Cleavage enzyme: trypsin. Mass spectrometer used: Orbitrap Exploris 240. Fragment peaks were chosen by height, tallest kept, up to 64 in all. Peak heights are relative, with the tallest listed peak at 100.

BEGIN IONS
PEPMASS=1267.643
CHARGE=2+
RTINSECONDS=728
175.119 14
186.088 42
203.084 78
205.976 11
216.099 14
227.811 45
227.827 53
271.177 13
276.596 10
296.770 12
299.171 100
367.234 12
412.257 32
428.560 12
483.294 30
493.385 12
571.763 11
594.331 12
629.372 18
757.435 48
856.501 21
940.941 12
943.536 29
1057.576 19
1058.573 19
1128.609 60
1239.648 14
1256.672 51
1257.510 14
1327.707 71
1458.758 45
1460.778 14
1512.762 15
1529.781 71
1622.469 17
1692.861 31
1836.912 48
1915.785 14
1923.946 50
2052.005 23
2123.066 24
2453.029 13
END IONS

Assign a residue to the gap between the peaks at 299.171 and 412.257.
The separation is 113.086, consistent with leucine or isoleucine (L/I) at residue mass 113.084.

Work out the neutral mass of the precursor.
The value is 2533.271 Da, the product of (m/z − 1.00728) and 2.

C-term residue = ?
The residue is arginine (R).

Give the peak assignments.
y1 = 175.119; b2 = 186.088; internal AM = 203.084; internal QS = 216.099; a3 = 271.177; b3 = 299.171; b4 = 412.257; b5 = 483.294; b6-NH3 = 594.331; y5 = 629.372; y6 = 757.435; y7 = 856.501; y8 = 943.536; y9 = 1057.576; y9+i = 1058.573; y10 = 1128.609; y11-NH3 = 1239.648; y11 = 1256.672; y12 = 1327.707; y13 = 1458.758; y14-NH3 = 1512.762; y14 = 1529.781; y15 = 1692.861; y17 = 1836.912; y18 = 1923.946; y19 = 2052.005

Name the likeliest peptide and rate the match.
ANILAQSGSYAMAQANSVQQNVLR
Estimated confidence: very high